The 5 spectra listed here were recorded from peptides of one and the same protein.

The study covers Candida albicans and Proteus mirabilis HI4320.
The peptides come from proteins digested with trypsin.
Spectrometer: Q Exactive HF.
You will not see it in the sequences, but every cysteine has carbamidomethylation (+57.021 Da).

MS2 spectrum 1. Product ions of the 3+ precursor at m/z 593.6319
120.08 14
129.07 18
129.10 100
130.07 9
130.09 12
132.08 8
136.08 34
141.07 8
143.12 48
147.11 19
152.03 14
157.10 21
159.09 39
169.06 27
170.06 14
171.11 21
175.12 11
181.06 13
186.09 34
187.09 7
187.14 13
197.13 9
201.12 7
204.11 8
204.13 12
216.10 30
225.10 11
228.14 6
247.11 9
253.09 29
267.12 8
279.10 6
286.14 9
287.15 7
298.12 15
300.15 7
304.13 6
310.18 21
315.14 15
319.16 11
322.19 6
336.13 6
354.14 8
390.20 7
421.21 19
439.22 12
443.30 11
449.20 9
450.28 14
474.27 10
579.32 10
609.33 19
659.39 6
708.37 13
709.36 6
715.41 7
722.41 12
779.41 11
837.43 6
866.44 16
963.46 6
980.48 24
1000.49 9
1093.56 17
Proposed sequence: GVSQWQLNSAEEFRK - near certain
Peak annotations:
120.08  F immonium
129.10  a2
130.09  y1-NH3
147.11  y1
157.10  b2
159.09  W immonium
450.28  y3
579.32  y4
708.37  y5
779.41  y6
866.44  y7
963.46  y8-NH3
980.48  y8
1000.49  b9
1093.56  y9
Another precursor seems to contribute: GQYDIGIEYK, 2+, precursor 593.29. Ions: b2 186.09, y2 310.18, y3 439.22, y5 609.33, y6 722.41, y7 837.43

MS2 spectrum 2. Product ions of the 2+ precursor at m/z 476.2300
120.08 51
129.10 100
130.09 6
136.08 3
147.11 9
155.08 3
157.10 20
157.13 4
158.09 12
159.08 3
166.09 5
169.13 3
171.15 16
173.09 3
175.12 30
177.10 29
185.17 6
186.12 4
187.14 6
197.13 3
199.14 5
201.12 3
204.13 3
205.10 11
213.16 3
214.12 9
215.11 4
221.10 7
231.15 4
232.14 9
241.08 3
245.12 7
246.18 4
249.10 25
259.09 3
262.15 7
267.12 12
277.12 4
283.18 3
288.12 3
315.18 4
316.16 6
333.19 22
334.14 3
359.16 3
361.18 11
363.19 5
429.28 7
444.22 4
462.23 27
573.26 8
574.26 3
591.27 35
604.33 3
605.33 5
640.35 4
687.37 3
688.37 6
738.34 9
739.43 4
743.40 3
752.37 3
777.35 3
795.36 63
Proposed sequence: GVGFEEASR - near certain
Peak annotations:
120.08  F immonium
129.10  a2
157.10  b2
158.09  y1-NH3
159.08  internal AS
175.12  y1
177.10  internal GF-CO
186.12  a3
205.10  internal GF
214.12  b3
241.08  internal EE-H2O
245.12  y2-NH3
259.09  internal EE
262.15  y2
277.12  internal FE
288.12  internal EAS
315.18  y3-H2O
316.16  y3-NH3
333.19  y3
334.14  internal GFE
361.18  b4
444.22  y4-H2O
462.23  y4
573.26  y5-H2O
591.27  y5
738.34  y6
795.36  y7

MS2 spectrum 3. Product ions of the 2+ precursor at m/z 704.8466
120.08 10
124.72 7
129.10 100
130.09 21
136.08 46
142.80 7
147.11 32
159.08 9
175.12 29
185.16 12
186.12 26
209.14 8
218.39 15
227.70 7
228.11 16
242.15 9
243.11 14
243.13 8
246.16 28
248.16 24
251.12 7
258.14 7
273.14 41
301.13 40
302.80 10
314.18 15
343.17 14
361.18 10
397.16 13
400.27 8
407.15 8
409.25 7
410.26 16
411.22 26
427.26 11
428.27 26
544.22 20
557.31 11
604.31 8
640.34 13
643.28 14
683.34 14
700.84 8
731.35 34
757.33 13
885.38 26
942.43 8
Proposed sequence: HYNEVNQIYTK - near certain
Peak annotations:
129.10  y1-H2O
130.09  y1-NH3
136.08  Y immonium
147.11  y1
248.16  y2
273.14  a2
301.13  b2
397.16  b3-H2O
411.22  y3
544.22  b4
643.28  b5
757.33  b6
885.38  b7

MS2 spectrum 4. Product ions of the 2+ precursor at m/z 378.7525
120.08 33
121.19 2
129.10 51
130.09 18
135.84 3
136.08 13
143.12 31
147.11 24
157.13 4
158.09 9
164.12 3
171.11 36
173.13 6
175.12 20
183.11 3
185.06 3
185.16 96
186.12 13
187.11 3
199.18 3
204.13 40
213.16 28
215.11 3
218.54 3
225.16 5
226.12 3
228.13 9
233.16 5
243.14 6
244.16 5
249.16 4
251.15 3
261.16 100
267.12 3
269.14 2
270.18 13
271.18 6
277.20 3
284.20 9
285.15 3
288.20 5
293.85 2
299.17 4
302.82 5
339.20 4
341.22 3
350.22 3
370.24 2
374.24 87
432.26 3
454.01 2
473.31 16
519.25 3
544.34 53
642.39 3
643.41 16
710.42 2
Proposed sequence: IVAVLGGK - near certain
Peak annotations:
129.10  y1-H2O
130.09  y1-NH3
143.12  internal VA-CO
147.11  y1
171.11  internal VA
185.16  a2
186.12  y2-H2O
187.11  y2-NH3
204.13  y2
213.16  b2
228.13  internal LGG
243.14  y3-H2O
261.16  y3
270.18  internal VAV
284.20  b3
341.22  internal AVLG
370.24  prec-NH3++
374.24  y4
473.31  y5
544.34  y6
643.41  y7

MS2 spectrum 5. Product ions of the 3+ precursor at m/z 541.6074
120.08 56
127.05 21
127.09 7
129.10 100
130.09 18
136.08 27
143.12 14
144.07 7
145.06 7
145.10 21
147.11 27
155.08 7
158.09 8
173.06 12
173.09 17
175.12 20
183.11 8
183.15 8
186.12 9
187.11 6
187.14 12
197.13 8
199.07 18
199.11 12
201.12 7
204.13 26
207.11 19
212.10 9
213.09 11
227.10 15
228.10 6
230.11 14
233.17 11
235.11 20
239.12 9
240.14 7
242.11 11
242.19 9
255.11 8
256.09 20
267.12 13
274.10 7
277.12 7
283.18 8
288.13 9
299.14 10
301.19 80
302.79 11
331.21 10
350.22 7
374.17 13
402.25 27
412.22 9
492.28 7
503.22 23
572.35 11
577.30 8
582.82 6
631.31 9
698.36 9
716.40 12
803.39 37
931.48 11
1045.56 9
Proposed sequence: GDTASFIKPEFEPGK - near certain
Peak annotations:
120.08  F immonium
129.10  y1-H2O
130.09  y1-NH3
145.06  a2
147.11  y1
173.06  b2
186.12  y2-H2O
187.11  y2-NH3
204.13  y2
256.09  b3-H2O
274.10  b3
283.18  y3-H2O
301.19  y3
374.17  internal PEF
412.22  y4-H2O
503.22  internal PEFE
577.30  y5
803.39  y7
931.48  y8

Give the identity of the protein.
hydrogenase (acceptor) (hybC, B4F2X0, Proteus mirabilis).

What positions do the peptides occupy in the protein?
GVSQWQLNSAEEFRK (136-150), IVAVLGGK (204-211), HYNEVNQIYTK (397-407), GDTASFIKPEFEPGK (453-467), GVGFEEASR (471-479).

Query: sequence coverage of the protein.
58/567 residues (10%).